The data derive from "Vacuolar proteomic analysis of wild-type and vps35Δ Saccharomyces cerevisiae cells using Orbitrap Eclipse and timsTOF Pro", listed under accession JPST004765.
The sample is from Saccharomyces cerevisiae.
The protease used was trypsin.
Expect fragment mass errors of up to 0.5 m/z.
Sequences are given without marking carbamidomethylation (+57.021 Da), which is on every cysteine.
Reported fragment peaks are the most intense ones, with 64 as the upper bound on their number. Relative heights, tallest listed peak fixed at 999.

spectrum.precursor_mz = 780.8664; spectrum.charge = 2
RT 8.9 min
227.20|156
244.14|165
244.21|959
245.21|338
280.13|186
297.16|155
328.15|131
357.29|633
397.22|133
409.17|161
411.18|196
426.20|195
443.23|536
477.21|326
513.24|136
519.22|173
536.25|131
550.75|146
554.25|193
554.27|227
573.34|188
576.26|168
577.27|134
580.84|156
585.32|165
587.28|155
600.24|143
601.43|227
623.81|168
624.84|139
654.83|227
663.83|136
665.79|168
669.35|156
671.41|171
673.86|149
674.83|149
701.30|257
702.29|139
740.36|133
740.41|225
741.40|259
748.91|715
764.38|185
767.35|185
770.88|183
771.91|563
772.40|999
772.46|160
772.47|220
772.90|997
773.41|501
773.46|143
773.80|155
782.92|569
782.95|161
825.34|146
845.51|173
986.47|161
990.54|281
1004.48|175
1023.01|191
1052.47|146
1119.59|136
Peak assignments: 227.20 = y2-NH3, 244.21 = y2, 297.16 = b3-NH3, 357.29 = y3, 426.20 = b4-NH3, 443.23 = b4, 554.27 = b5-NH3, 671.41 = y6, 701.30 = b6-NH3, 702.29 = b6-NH3 M+1, 771.91 = parent-H2O^2, 772.47 = y7, 986.47 = b9-H2O, 990.54 = y9, 1004.48 = b9
First choice: QANEQM(ox)ATNEAIPK
Estimated confidence: 99%
Could also be: none
Formula: C63H105N19O25S; Share of listed intensity explained: 30%; Bonds covered: 7 of 13; Source protein: Tricalbin-1 (TCB1, Q12466); Protein positions: 201-214; Taxon: Saccharomyces cerevisiae